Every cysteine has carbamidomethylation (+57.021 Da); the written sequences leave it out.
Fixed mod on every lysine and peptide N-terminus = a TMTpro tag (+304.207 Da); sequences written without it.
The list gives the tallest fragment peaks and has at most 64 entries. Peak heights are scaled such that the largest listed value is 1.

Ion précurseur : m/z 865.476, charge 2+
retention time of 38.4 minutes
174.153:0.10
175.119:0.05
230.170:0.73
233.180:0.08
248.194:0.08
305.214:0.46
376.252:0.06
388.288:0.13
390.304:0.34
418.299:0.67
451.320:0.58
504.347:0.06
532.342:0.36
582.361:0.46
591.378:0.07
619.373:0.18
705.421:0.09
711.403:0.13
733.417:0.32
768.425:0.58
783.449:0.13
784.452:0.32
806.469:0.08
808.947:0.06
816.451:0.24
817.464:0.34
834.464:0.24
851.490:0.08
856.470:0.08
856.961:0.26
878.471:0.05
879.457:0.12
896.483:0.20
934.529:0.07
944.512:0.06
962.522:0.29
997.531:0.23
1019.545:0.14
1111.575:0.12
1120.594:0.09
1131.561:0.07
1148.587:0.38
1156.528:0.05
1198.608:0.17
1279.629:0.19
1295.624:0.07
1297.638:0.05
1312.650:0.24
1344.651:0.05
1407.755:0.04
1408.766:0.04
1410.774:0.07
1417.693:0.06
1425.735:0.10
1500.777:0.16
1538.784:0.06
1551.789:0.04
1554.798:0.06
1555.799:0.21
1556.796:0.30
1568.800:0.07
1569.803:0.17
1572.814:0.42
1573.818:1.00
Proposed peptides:
1) LNSNTQGEMK - 0.99
Mods: only the fixed ones; Elemental formula: C60[13C]14H126N16[15N]4O24S; Calculated monoisotopic mass: 1728.9326 Da; Backbone bonds with an ion: 9 of 9; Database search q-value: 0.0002; Protein: Urokinase-type plasminogen activator (PLAU, P00749); Organism: Homo sapiens; Residues the ladder does not order: none
What each peak is: tag ion (305.214), a1 (390.304), b1 (418.299), y1 (451.320), a2 (504.347), b2 (532.342), y2 (582.361), a3 (591.378), b3 (619.373), a4 (705.421), y3 (711.403), b4 (733.417), y4 (768.425), a5 (806.469), b5-18 (816.451), b5 (834.464), prec-18^2 (856.470), prec-17^2 (856.961), y5-18 (878.471), y5-17 (879.457), y5 (896.483), a6 (934.529), b6-18 (944.512), b6 (962.522), y6 (997.531), b7 (1019.545), y7 (1111.575), a8 (1120.594), b8-17 (1131.561), b8 (1148.587), y8 (1198.608), b9 (1279.629), y9-17 (1295.624), y9 (1312.650)

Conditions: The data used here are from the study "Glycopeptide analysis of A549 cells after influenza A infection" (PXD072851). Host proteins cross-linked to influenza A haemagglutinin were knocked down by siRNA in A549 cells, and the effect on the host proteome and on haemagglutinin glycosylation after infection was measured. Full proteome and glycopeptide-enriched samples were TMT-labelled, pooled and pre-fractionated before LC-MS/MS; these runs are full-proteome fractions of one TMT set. Experimental condition: organism: Homo sapiens; influenza A virus; strain: A549; material: cells; fraction: F14. enzyme=trypsin. Fragment ions were generated by HCD.